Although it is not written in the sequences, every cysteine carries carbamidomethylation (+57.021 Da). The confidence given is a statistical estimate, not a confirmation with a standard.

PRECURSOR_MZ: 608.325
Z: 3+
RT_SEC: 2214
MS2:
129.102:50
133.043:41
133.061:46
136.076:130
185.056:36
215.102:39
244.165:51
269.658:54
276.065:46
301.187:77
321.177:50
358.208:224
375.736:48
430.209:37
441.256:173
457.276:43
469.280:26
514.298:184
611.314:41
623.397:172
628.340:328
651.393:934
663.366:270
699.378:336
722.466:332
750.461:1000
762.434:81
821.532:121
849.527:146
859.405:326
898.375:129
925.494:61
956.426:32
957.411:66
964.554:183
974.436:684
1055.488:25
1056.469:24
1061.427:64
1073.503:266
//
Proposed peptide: RINGPLVVDCANGVGGPK
Reliability: firm
Elemental formula: C77H131N25O24S | Theoretical neutral mass: 1821.9520 Da | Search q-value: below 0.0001 | Taxon: Sordaria macrospora | Observed mass: 1821.953 Da | Order not fixed by the main ion series: R1-G4, P17-K18
Labelled peaks: 129.102 [y1-H2O], 133.043 [C(cam) immonium], 215.102 [int(VD)], 244.165 [y2], 269.658 [b5 2+], 276.065 [int(DC)], 301.187 [y3], 358.208 [y4], 375.736 [b7 2+], 430.209 [y9 2+], 441.256 [b4], 457.276 [y5], 514.298 [y6], 611.314 [y7-NH3], 623.397 [a6], 628.340 [y7], 651.393 [b6], 699.378 [y8], 722.466 [a7], 750.461 [b7], 821.532 [a8], 849.527 [b8], 859.405 [y9], 956.426 [y10-H2O], 957.411 [y10-NH3], 964.554 [b9], 974.436 [y10], 1055.488 [y11-H2O], 1056.469 [y11-NH3], 1073.503 [y11]
Apparently also in the isolation window: DDQVM(+15.99)HGVYVGTALSSK, charge 3, m/z 608.30; its peaks: 321.177 [y3], 663.366 [y7], 762.434 [y8], 898.375 [b8], 925.494 [y9], 1061.427 [b9]

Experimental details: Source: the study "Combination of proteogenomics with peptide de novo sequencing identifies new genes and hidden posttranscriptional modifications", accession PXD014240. The material is from Sordaria macrospora. Conditions of this sample: strain: R19027 (wild type); genotype: wild type; genome: PRJNA391581; material: mycelium; time: 7 days; medium: BMM liquid medium; method: trypsin digestion, pH 8. Protease for the digest: trypsin.